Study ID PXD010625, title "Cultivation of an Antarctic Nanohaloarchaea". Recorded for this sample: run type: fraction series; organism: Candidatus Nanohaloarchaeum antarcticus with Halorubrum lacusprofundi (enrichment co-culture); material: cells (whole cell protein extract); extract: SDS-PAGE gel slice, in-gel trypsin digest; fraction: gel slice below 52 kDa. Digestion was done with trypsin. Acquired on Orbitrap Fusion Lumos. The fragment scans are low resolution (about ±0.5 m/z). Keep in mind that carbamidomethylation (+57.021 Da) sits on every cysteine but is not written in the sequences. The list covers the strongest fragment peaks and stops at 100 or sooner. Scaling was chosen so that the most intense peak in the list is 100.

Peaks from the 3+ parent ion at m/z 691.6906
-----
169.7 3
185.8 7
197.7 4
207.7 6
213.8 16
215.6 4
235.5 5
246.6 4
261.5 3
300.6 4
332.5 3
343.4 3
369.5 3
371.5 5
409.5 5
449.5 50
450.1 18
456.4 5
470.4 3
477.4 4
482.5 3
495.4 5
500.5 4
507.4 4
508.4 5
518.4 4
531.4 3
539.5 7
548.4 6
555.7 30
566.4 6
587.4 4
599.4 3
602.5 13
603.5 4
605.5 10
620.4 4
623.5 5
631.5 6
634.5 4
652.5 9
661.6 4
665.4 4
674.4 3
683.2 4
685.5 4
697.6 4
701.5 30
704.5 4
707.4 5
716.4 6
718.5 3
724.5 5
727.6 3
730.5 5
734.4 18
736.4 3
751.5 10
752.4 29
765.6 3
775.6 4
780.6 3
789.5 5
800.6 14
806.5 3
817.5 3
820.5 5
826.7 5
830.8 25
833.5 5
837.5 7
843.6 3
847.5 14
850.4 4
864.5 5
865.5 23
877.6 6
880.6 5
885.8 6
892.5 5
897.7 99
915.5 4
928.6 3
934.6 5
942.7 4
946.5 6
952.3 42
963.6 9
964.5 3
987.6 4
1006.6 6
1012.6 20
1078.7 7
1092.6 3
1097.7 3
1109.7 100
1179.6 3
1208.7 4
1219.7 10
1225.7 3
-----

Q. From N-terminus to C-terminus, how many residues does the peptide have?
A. The peptide has 19 residues.

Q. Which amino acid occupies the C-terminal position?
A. Lysine, written K.

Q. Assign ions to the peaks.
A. 602.5 (y5) | 701.5 (y6 +V) | 800.6 (y7 +V) | 897.7 (y8 +P) | 449.5 (y8 2+) | 1012.6 (y9 +D) | 1109.7 (y10 +P) | 555.7 (y10 2+) | 1208.7 (y11 +V) | 661.6 (y12 2+ +L) | 495.4 (b4) | 566.4 (b5 +A) | 752.4 (b7 +GE) | 865.5 (b8 +L) | 470.4 (y4-H2O) | 880.6 (y8-NH3) | 652.5 (y12-H2O 2+) | 734.4 (b7-H2O) | 847.5 (b8-H2O) | 603.5 (y5 13C)

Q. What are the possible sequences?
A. SFMEAGELVPDPVVNEIVK - confident

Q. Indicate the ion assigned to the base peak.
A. m/z 1109.7: y10, the last 10 residues (PDPVVNEIVK), charge 1+.

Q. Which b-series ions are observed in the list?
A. b4, b5, b7 and b8.